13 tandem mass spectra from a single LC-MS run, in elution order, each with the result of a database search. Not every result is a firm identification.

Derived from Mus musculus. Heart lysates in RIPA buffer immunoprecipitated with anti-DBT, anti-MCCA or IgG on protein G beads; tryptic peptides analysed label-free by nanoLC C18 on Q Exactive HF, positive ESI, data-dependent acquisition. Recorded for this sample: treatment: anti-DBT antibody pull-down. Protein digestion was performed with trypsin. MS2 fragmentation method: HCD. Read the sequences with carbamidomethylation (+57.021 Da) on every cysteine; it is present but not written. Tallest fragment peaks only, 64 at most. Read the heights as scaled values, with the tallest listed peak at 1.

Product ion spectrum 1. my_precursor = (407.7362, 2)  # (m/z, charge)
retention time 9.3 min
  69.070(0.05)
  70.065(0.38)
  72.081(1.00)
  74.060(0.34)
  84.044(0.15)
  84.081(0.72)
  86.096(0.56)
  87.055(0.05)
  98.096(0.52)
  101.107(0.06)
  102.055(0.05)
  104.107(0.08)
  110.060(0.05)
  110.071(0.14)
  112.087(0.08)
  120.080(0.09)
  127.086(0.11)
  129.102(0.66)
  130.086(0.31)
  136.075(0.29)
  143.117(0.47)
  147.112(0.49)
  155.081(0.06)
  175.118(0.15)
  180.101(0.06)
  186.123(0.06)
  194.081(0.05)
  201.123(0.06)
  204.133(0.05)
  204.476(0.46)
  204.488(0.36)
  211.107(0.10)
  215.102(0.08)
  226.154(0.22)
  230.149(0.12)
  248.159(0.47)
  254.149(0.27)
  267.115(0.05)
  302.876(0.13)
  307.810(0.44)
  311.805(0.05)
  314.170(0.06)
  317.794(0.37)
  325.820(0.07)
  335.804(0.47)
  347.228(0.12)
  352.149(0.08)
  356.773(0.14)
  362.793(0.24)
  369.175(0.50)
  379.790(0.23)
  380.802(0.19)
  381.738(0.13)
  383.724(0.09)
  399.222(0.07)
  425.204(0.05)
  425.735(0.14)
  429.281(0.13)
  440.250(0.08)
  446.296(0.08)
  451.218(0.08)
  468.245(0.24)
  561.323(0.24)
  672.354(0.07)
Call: [Delta:H(2)C(2)]-VQDVVTK
Posterior probability: 0.90
Protein match: Heat shock protein 75 kDa, mitochondrial (Trap1, Q9CQN1)
Order not fixed by the main ion series: V1-Q2
Ions assigned:
72.081,imm(V)
84.081,imm(K-NH3)
129.102,y1-H2O
98.096,a1
369.175,b3
147.112,y1
248.159,y2
74.060,imm(T)
130.086,y1-NH3
254.149,b2
468.245,b4
561.323,y5
226.154,a2
84.044,imm(Q-NH3)
347.228,y3
230.149,y2-H2O
440.250,a4
451.218,b4-NH3
352.149,b3-NH3
446.296,y4
399.222,precursor-NH3++
672.354,y6-NH3
101.107,imm(K)
314.170,int DVV

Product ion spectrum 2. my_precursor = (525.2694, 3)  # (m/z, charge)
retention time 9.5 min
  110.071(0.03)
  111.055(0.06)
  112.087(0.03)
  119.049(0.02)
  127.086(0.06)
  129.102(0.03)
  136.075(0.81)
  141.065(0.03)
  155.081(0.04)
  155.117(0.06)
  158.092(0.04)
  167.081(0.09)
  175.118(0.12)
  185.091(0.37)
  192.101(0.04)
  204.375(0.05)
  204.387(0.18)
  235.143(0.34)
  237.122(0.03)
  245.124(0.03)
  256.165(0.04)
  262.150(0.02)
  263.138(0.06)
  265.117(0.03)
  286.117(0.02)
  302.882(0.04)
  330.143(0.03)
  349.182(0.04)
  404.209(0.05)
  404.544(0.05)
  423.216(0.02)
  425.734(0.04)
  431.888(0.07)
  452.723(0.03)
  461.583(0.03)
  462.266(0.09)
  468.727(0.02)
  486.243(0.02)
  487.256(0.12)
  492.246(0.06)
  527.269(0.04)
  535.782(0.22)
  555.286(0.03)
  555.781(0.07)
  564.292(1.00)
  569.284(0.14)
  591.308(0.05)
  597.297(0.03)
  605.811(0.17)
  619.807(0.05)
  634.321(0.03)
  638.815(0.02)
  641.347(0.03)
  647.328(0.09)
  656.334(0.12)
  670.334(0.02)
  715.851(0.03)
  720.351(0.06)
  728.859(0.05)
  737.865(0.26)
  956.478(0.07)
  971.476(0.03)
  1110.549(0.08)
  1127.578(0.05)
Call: unknown

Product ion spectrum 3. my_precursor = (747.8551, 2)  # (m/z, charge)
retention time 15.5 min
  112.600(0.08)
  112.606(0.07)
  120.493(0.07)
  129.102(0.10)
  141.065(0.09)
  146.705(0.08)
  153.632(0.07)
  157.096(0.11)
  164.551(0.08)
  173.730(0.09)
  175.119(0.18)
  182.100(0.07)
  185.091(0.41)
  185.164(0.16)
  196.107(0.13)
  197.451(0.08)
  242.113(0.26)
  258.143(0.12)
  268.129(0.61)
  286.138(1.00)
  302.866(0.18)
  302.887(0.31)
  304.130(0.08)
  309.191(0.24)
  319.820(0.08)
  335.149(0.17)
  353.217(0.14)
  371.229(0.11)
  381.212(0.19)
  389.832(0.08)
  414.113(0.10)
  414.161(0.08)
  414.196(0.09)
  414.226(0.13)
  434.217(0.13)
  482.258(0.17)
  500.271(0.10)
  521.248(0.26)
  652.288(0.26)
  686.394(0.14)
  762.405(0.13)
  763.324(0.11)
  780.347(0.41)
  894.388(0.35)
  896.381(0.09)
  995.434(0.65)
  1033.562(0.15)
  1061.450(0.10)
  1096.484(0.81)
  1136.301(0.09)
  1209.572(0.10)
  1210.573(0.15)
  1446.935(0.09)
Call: [Delta:H(2)C(2)]-TGTLTTNQMSVCR
Posterior probability: 0.85
Order not fixed by the main ion series: T1-G2
Ions assigned:
286.138,b3
1096.484,y9
995.434,y8
268.129,b3-H2O
780.347,y6
185.091,b2
894.388,y7
652.288,y5
521.248,y4
381.212,b4-H2O
175.119,y1
335.149,y2
482.258,b5-H2O
1210.573,y10 isotope
434.217,y3
258.143,a3
763.324,y6-NH3
157.096,a2
500.271,b5
1209.572,y10

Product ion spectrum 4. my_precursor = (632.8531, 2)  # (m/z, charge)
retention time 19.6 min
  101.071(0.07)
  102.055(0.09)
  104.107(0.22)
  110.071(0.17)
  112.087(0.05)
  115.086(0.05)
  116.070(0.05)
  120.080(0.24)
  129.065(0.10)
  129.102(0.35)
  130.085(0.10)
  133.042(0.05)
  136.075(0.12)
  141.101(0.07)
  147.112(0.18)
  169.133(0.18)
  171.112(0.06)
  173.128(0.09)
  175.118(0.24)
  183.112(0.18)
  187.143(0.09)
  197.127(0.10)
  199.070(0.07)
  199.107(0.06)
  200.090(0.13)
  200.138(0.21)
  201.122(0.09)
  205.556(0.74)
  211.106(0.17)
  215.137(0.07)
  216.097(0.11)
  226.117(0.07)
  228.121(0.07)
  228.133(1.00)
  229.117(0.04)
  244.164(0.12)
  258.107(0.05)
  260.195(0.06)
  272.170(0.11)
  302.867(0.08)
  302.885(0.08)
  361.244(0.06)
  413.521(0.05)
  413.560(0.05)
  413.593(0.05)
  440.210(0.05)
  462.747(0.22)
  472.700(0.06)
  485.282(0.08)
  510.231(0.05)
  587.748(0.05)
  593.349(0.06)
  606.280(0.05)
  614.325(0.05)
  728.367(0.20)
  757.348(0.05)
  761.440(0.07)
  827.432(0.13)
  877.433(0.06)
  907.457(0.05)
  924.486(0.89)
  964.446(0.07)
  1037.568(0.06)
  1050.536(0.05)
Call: LNIPVNQ[Deamidated]VNPR
Posterior probability: 0.90
Protein match: Sodium/potassium-transporting ATPase subunit alpha-1 (Atp1a1, Q8VDN2)
Order not fixed by the main ion series: L1-N2, V8-N9
Ions assigned:
228.133,b2
924.486,y8
175.118,y1
462.747,y8++
200.138,a2
728.367,y6
211.106,b2-NH3
827.432,y7
272.170,y2
485.282,y4
1037.568,y9
440.210,int PVNQ[Deamidated]
112.087,imm(R-NH3)
907.457,y8-NH3
614.325,y5

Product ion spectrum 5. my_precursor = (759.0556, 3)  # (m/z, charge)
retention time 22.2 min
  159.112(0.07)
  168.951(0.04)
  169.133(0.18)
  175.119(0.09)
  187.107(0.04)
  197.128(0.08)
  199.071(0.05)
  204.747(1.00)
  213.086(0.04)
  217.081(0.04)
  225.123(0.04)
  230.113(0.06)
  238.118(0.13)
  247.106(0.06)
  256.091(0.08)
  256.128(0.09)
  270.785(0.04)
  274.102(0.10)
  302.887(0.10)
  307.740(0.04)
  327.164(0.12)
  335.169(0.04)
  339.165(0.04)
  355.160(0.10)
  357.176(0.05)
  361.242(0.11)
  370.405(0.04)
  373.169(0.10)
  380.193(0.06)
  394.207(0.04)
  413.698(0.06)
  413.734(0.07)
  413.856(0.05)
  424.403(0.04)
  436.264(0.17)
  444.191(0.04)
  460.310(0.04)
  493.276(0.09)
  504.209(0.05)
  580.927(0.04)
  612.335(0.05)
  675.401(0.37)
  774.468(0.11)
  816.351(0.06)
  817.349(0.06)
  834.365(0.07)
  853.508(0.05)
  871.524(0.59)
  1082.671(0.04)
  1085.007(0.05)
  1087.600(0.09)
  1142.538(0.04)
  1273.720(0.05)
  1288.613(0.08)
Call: [Carbamyl]-DVVM[Oxidation]TQTPASVSEPVGGTVTIK
Posterior probability: 0.35
Ions assigned:
871.524,y9
675.401,y7
436.264,y9++
238.118,int PAS-H2O
327.164,int QTP
774.468,y8
361.242,y3
256.128,int PAS
1087.600,y11
834.365,b7
230.113,a2
817.349,b7-NH3
816.351,b7-H2O
853.508,y9-H2O
504.209,b4
357.176,b3
460.310,y4
339.165,b3-H2O

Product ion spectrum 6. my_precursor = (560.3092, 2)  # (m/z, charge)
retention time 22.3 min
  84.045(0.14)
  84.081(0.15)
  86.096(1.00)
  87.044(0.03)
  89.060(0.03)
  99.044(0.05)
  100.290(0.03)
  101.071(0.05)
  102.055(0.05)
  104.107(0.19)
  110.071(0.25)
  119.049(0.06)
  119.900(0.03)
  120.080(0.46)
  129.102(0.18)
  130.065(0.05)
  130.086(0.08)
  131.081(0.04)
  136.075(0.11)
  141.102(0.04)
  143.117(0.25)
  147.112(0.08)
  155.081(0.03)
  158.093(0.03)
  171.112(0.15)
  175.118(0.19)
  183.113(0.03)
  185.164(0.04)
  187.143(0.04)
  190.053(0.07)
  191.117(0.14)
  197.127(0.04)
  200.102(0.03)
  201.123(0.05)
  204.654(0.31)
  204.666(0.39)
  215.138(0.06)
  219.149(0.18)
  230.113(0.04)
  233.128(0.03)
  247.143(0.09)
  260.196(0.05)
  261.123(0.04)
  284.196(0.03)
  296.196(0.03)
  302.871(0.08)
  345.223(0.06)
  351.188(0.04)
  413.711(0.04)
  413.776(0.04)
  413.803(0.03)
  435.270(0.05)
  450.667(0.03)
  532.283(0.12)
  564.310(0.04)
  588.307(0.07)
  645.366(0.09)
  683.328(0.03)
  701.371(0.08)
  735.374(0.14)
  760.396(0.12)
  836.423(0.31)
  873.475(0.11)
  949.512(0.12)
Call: AVITFNQ[Deamidated]GLR
Posterior probability: 0.50
Runners-up: AVITFN[Deamidated]QGLR [0.50]
Too few site-determining ions to place the modification firmly.
Protein match: Acetyl-coenzyme A synthetase 2-like, mitochondrial (Acss1, Q99NB1)
Ions assigned, taking the likeliest candidate:
86.096,imm(L/I)
120.080,imm(F)
836.423,y7
143.117,a2
175.118,y1
171.112,b2
735.374,y6
949.512,y8
588.307,y5
345.223,y3
284.196,b3
158.093,y1-NH3

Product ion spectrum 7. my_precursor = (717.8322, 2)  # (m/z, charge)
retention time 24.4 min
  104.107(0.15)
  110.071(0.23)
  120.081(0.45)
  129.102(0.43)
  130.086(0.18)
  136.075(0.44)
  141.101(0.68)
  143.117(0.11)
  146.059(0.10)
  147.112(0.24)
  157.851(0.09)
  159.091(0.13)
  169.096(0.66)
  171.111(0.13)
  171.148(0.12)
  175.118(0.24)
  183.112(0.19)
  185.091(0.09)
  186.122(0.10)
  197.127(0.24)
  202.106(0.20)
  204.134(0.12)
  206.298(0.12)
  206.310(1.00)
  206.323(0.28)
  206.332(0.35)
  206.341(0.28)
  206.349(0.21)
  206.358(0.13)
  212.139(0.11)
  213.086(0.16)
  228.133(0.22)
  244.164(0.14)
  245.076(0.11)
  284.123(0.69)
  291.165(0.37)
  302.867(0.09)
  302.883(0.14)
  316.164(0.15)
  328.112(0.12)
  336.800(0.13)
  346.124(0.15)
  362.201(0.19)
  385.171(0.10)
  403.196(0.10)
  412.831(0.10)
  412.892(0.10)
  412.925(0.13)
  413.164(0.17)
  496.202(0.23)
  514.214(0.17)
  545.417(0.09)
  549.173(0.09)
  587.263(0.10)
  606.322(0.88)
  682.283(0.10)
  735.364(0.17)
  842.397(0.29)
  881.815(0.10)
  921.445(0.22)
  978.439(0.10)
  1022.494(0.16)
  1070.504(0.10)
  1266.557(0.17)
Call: [Delta:H(2)C(2)]-AADETWEPFASGK
Posterior probability: 0.85
Protein match: Transthyretin (TTR, O46375)
Order not fixed by the main ion series: A1-A2, P8-F9
Ions assigned:
606.322,y6
284.123,b3
141.101,a2
169.096,b2
120.081,imm(F)
129.102,y1-H2O
291.165,y3
147.112,y1
496.202,b5-H2O
921.445,y8
362.201,y4
130.086,y1-NH3
413.164,b4
514.214,b5
1266.557,y11
735.364,y7
1022.494,y9
346.124,int DET
316.164,int PFA
159.091,imm(W)
204.134,y2
328.112,int DET-H2O
245.076,int DE
682.283,b6-H2O
186.122,y2-H2O
403.196,int PFAS
385.171,a4

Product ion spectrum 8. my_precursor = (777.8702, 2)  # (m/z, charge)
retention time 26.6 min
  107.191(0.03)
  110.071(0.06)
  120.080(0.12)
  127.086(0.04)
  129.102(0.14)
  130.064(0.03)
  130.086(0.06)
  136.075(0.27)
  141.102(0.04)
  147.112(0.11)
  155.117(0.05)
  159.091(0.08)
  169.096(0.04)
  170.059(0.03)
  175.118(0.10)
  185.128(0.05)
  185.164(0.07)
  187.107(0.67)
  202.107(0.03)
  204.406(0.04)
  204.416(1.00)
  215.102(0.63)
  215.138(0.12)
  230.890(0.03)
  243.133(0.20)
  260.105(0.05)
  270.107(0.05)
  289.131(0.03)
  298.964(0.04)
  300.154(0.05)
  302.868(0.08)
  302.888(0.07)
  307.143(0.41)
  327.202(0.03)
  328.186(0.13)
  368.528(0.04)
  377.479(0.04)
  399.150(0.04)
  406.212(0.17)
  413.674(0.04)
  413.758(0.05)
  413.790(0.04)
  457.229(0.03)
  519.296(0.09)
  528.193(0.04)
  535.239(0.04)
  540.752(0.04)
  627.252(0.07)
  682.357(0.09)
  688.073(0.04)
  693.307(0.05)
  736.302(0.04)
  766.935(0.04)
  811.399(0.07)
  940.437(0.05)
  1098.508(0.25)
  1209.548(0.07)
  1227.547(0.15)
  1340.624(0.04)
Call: DVLQ[Deamidated]GTEEYLVCK
Posterior probability: 0.99
Order not fixed by the main ion series: D1-V2, G5-T6
Ions assigned:
187.107,a2
215.102,b2
307.143,y2
136.075,imm(Y)
1098.508,y9
243.133,int LQ[Deamidated]
406.212,y3
1227.547,y10
129.102,y1-H2O
328.186,b3
215.138,int LQ[Deamidated]-CO
147.112,y1
519.296,y4
682.357,y5
811.399,y6
1209.548,y10-H2O
130.086,y1-NH3
940.437,y7
300.154,int LQ[Deamidated]G
260.105,int VC
540.752,y9-H2O++
1340.624,y11
535.239,int EEYL
289.131,y2-H2O
457.229,b4

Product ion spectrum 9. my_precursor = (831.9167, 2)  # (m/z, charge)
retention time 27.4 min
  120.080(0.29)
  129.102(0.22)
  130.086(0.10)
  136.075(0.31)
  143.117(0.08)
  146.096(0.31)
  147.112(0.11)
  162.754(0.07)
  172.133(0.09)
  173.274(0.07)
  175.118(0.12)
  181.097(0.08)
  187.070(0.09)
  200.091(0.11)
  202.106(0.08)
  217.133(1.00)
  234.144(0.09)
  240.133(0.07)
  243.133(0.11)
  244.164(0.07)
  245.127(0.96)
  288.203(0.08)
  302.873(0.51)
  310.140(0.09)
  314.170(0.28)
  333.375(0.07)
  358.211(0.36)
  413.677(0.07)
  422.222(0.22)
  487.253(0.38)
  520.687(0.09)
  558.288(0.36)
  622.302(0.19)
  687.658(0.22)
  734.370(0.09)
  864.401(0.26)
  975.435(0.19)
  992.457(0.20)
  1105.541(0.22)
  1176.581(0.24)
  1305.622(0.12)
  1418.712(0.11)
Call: [Delta:H(2)C(2)]-AFLEALQNQAETSSK
Posterior probability: 0.90
Protein match: Heat shock protein 75 kDa, mitochondrial (Trap1, Q9CQN1)
Order not fixed by the main ion series: A1-F2, N8-Q9, A10-E11, T12-S13
Ions assigned:
217.133,a2
245.127,b2
487.253,b4
358.211,b3
558.288,b5
120.080,imm(F)
314.170,int LEA
864.401,y8
1176.581,y11
1105.541,y10
129.102,y1-H2O
422.222,y4
992.457,y9
975.435,y9-NH3
622.302,y6
1305.622,y12
1418.712,y13
243.133,int LE
147.112,y1
130.086,y1-NH3
234.144,y2

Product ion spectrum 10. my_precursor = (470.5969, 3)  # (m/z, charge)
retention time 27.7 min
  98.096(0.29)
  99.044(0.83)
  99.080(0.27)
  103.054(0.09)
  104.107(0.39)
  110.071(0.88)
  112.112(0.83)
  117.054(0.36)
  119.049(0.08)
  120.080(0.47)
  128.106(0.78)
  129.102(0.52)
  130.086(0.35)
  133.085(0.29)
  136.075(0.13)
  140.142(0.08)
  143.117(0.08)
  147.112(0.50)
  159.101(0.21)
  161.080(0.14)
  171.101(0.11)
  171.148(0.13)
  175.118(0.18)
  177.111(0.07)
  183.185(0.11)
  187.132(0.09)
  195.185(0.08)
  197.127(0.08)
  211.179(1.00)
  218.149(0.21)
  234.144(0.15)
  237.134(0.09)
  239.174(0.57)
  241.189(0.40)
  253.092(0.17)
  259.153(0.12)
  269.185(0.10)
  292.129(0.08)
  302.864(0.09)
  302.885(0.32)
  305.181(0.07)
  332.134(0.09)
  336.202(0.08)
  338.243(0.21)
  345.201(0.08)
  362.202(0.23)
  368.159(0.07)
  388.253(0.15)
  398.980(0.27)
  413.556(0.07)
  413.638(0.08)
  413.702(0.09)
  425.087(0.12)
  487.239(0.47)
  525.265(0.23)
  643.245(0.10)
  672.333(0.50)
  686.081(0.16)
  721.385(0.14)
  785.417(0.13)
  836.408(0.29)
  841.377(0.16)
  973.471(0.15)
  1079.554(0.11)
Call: [Delta:H(2)C(2)]-VLVVHDGFEGLAK
Posterior probability: 0.85
Protein match: ATP-dependent 6-phosphofructokinase, muscle type (Pfkm, P47857)
Order not fixed by the main ion series: V1-L2, G7-F8
Ions assigned:
211.179,a2
110.071,imm(H)
239.174,b2
129.102,y1-H2O
147.112,y1
120.080,imm(F)
487.239,y9++
130.086,y1-NH3
836.408,y8
98.096,a1
338.243,b3
218.149,y2
388.253,y4
973.471,y9
721.385,y7
259.153,y5++
1079.554,b10
336.202,int VVH
345.201,b6++

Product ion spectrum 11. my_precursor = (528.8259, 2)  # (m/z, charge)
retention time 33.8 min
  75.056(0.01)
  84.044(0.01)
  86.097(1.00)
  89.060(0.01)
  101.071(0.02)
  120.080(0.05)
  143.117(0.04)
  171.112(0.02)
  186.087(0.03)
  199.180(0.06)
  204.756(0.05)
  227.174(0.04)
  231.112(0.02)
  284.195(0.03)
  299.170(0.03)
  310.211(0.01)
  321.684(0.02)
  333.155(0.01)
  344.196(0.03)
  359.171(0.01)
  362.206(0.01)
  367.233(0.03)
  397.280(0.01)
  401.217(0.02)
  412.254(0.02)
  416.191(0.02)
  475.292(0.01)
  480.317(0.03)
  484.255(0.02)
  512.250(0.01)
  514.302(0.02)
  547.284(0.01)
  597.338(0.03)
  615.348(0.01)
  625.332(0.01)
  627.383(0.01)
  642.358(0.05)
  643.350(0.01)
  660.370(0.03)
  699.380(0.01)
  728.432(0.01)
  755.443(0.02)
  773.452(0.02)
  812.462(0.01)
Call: ILGLQGNTIK
Posterior probability: 0.30
Ions assigned:
86.097,imm(L/I)
199.180,a2
642.358,y6-H2O
227.174,b2
143.117,int LG-CO
660.370,y6
299.170,int GLQ
186.087,int QG
284.195,b3
755.443,y7-H2O
171.112,int LG
101.071,imm(Q)
412.254,int LGLQ
773.452,y7
514.302,y5-H2O
321.684,y6-H2O++
812.462,y8-H2O
475.292,y4
84.044,imm(Q-NH3)
643.350,y6-NH3
397.280,b4

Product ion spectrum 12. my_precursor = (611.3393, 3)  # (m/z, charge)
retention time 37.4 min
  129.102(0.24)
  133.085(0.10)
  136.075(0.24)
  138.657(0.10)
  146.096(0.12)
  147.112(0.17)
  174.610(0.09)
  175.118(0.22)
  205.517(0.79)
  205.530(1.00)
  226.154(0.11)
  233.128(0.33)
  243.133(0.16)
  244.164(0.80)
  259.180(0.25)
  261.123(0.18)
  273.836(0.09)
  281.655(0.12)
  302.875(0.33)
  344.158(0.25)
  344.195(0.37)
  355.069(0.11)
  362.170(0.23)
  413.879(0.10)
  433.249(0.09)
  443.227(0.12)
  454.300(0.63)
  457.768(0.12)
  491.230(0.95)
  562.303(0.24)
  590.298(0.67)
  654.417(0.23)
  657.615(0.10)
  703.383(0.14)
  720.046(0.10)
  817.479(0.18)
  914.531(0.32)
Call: [Delta:H(2)C(2)]-LFGM[Oxidation]VLGSAPYTVPLPK
Posterior probability: 0.90
Protein match: MICOS complex subunit Mic60 (Immt, Q8CAQ8)
Order not fixed by the main ion series: L1-G3, G7-A9, T12-V13, P14-L15
Ions assigned:
491.230,b4
244.164,y2
590.298,b5
454.300,y4
344.195,b3
233.128,int PY-CO
914.531,y8
259.180,a2
344.158,int PYT-H2O
129.102,y1-H2O
136.075,imm(Y)
562.303,a5
654.417,y6
362.170,int PYT
261.123,int PY
817.479,y7
147.112,y1
703.383,b6
457.768,y8++
226.154,y2-H2O

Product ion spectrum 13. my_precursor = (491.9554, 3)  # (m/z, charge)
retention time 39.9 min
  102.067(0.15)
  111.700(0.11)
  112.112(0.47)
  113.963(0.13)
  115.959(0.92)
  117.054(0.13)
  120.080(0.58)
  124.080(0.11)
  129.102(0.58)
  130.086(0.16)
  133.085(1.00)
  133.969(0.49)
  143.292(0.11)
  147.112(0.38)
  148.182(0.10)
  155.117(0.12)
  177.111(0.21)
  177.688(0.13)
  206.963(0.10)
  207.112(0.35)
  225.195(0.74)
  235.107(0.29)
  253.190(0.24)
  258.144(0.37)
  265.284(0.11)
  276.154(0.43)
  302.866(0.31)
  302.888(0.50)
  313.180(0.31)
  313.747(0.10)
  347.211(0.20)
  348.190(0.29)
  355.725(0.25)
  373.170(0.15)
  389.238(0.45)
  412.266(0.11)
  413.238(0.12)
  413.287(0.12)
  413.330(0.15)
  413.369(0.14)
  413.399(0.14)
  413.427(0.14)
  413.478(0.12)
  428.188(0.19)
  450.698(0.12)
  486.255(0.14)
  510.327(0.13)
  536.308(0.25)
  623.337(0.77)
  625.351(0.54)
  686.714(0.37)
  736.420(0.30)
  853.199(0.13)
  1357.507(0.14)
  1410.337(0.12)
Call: [Delta:H(2)C(2)]-ILKEDILSFLEK
Posterior probability: 0.85
Protein match: Lipoamide acyltransferase component of branched-chain alpha-keto acid dehydrogenase complex, mitochondrial (Dbt, P53395)
Order not fixed by the main ion series: I1-L2, K3-E4
Ions assigned:
623.337,y5
225.195,a2
120.080,imm(F)
129.102,y1-H2O
625.351,b5
112.112,a1
389.238,y3
276.154,y2
147.112,y1
258.144,y2-H2O
313.180,b5++
736.420,y6
348.190,int LSF
536.308,y4
253.190,b2
130.086,y1-NH3
373.170,int KED
486.255,int LKED
510.327,b4